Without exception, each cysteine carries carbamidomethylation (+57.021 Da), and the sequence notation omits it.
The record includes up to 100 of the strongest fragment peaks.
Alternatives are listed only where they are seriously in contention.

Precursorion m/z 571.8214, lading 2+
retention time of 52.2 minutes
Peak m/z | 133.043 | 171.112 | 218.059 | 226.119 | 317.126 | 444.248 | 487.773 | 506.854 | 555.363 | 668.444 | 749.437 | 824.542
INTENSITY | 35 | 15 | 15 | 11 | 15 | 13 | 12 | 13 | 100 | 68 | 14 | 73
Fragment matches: {"y5": 555.363, "y8": 824.542, "y6": 668.444, "imm(C(cam))": 133.043, "GC internal": 218.059, "CGV internal": 317.126, "AV internal": 171.112}
Putative IDs:
1. TGCGVLPAVLR	90%
Modifications: only the fixed ones | Molecular formula: C49H87N15O14S | Theoretical neutral mass: 1141.6278 Da | Cleavages seen: 3 of 10 | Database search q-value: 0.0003 | Source protein: Ribonuclease/angiogenin inhibitor 1 (RNH1, A0A8C0TL53) | Position in protein: 204-214 | Order taken from the database: T1-C3, G4-V5, P7-R11

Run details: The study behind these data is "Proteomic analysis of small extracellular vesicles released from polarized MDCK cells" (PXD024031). The sample was obtained from Canis lupus familiaris. The sample: strain: MDCK; material: small extracellular vesicles (100,000 g pellet) from conditioned medium; medium: culture medium without fetal bovine serum. The proteins were cleaved with trypsin. Run on Q Exactive.